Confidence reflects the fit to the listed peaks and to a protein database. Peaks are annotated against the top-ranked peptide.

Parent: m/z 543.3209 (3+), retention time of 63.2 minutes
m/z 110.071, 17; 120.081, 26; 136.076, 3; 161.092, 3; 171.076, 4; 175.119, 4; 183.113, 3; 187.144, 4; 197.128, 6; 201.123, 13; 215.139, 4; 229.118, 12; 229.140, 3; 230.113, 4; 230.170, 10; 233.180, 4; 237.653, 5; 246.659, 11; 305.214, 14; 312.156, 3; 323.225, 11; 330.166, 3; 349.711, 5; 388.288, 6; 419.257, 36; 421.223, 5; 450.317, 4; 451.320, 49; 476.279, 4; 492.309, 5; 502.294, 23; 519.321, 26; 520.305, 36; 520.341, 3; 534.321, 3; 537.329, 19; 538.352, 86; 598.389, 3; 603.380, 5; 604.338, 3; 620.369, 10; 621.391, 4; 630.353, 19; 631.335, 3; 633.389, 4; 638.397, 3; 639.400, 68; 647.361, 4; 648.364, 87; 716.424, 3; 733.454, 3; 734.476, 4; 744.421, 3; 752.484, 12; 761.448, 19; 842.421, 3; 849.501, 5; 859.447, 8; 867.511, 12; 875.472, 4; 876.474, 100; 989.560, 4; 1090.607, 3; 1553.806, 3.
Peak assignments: y1 451.320; y2 538.352; y3 639.400; y4 752.484; y5 867.511; b1 419.257; b2 520.305; b3 648.364; b4 761.448; b5 876.474; b6 989.560; b7 1090.607; y2-H2O 520.341; y3-H2O 621.391; y4-H2O 734.476; y5-H2O 849.501; b2-H2O 502.294; b3-H2O 630.353; b3-NH3 631.335; b4-NH3 744.421; b5-NH3 859.447; a2 492.309; a3 620.369; a4 733.454; int(LT-CO) 187.144; int(LT-H2O) 197.128; int(LD-CO) 201.123; int(LT) 215.139; int(LD) 229.118; int(TQ) 230.113; int(DLT-H2O) 312.156; int(DLT) 330.166; whole tag 305.214
Possible identities:
1. [+304.2071]-NTQLDLTSK[+304.2071], probability 99%
Elemental formula: C58[13C]14H124N14[15N]4O23; Error: -1.8 ppm; Share of listed intensity explained: 76%; Bond coverage: 8 of 8; Species: Rattus norvegicus

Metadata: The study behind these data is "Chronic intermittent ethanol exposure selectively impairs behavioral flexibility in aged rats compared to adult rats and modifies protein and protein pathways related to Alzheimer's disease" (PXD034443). Organism of origin: Rattus norvegicus. Sample conditions: material: hippocampus; time: young adult (8 weeks old at start); tmt mix: ethanol gavage and water gavage rats; fraction: 5. The protease used was trypsin. Data were collected on Q Exactive HF.